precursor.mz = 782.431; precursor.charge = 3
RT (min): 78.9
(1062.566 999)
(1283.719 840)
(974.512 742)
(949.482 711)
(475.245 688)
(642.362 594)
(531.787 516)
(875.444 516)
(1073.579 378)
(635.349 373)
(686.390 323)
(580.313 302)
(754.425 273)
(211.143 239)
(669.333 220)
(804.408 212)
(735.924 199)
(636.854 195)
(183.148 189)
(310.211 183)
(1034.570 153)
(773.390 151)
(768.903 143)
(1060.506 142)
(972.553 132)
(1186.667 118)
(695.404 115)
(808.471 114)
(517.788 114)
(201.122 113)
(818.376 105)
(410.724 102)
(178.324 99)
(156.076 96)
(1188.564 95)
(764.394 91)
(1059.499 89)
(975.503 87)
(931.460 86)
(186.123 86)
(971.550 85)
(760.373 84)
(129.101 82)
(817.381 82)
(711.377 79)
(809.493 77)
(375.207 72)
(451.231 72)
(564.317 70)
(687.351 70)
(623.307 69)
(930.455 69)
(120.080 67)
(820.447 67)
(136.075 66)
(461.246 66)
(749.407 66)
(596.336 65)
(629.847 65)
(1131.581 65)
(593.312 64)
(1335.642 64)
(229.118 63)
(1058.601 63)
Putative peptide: GHRIEGVAEIPLVVADNVESIK (90%)
Order not fixed by the main ion series: G1-E5, G6-V7, D16-K22
Interpreted peaks: b10 1062.566 | y12 1283.719 | y9 974.512 | b9 949.482 | b9^2+ 475.245 | y12^2+ 642.362 | b10^2+ 531.787 | y8 875.444 | y10 1073.579 | b13^2+ 686.390 | b11^2+ 580.313 | y14-H2O^2+ 754.425 | int IP 211.143 | y7 804.408 | b14^2+ 735.924 | b12^2+ 636.854 | int IP-CO 183.148 | int PLV 310.211 | a10 1034.570 | y11 1186.667 | int SI 201.122 | b8^2+ 410.724 | y1-H2O 129.101 | b7^2+ 375.207 | b8 820.447 | b7 749.407 | b5 593.312 | int VE 229.118

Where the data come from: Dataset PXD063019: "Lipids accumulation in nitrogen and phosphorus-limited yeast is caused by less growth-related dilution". Organisms in this study: Yarrowia lipolytica and Rhodotorula toruloides. Sample conditions: strain: IFO0880; material: cells; method: label-free data-dependent acquisition, Orbitrap Fusion Lumos. The sample was digested using trypsin. MS/MS fragmentation: HCD.